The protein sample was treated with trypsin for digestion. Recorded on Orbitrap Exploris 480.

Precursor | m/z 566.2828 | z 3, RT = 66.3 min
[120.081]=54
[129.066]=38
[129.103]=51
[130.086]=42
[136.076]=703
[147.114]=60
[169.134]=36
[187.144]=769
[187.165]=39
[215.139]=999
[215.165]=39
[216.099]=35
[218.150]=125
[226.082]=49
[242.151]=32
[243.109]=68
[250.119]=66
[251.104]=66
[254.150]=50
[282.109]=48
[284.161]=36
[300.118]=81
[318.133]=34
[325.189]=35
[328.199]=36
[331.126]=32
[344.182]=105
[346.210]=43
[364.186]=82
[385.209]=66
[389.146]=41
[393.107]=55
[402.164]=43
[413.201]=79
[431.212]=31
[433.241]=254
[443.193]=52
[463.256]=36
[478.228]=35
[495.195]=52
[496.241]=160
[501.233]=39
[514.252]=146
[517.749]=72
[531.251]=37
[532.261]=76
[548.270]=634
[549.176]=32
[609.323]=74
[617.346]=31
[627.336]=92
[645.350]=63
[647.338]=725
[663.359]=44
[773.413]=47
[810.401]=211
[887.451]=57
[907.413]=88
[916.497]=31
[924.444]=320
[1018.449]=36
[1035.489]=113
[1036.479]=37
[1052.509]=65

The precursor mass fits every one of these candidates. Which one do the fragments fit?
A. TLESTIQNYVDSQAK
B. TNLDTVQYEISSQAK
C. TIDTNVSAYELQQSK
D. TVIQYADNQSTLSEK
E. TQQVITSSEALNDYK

A (TLESTIQNYVDSQAK).

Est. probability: 0.99
Fragment matches: 147.114 (y1), 218.150 (y2), 346.210 (y3), 433.241 (y4), 548.270 (y5), 647.338 (y6), 810.401 (y7), 924.444 (y8), 1052.509 (y9), 215.139 (b2), 344.182 (b3), 431.212 (b4), 532.261 (b5), 645.350 (b6), 773.413 (b7), 887.451 (b8), 129.103 (y1-H2O), 130.086 (y1-NH3), 328.199 (y3-H2O), 531.251 (y5-NH3), 907.413 (y8-NH3), 1035.489 (y9-NH3), 517.749 (y9-H2O++), 413.201 (b4-H2O), 514.252 (b5-H2O), 627.336 (b6-H2O), 187.144 (a2), 216.099 (internal SQ), 242.151 (internal IQ), 243.109 (internal QN), 300.118 (internal EST-H2O), 318.133 (internal EST), 331.126 (internal DSQ), 402.164 (internal DSQA), 136.076 (immonium Y)